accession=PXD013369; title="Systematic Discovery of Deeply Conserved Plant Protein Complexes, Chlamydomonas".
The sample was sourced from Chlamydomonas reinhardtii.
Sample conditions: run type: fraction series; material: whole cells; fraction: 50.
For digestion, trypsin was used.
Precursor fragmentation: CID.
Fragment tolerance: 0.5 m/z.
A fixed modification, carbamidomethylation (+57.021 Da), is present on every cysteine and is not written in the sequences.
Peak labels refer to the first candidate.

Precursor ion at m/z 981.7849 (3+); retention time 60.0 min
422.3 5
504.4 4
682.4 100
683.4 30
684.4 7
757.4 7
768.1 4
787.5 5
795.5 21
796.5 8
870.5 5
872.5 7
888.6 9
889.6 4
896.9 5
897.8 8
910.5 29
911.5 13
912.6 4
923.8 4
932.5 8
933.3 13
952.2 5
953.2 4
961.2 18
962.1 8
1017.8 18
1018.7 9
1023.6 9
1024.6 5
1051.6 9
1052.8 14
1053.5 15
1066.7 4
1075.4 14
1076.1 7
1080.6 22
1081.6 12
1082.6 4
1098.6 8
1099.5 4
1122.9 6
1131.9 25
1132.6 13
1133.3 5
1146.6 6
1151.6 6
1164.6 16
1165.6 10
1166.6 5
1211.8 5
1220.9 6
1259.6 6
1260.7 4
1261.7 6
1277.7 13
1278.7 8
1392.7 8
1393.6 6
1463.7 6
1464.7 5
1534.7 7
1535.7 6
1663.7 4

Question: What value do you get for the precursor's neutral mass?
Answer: Applying (m/z − 1.00728) × 3 yields 2942.333 Da.

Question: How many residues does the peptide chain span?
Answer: Residues: 26.

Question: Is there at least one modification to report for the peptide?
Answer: The answer is no.

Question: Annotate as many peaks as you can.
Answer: 422.3 (y3 +SCR), 682.4 (y5 +PY), 795.5 (y6 +L), 910.5 (y7 +D), 1023.6 (y8 +L), 1080.6 (y9 +G), 1151.6 (y10 +A), 1220.9 (y22 2+), 504.4 (b4), 787.5 (b7 +PAD), 888.6 (b8 +T), 1051.6 (b9 +Y), 1164.6 (b10 +I), 1277.7 (b11 +L), 1663.7 (b15), 896.9 (b16 2+ +E), 932.5 (b17 2+ +A), 961.2 (b18 2+ +G), 1017.8 (b19 2+ +L), 1075.4 (b20 2+ +D), 1131.9 (b21 2+ +L), 1261.7 (b23 2+ +PY), 870.5 (b8-H2O), 1146.6 (b10-H2O), 1259.6 (b11-H2O), 952.2 (b18-H2O 2+), 683.4 (y5 13C), 796.5 (y6 13C), 889.6 (b8 13C), 911.5 (y7 13C), 1024.6 (y8 13C), 1081.6 (y9 13C), 1165.6 (b10 13C), 1260.7 (b11-H2O 13C), 1278.7 (b11 13C)

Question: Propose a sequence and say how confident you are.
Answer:
1. TIECPADTYILDAAEEAGLDLPYSCR, probability 0.99

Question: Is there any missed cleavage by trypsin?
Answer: No.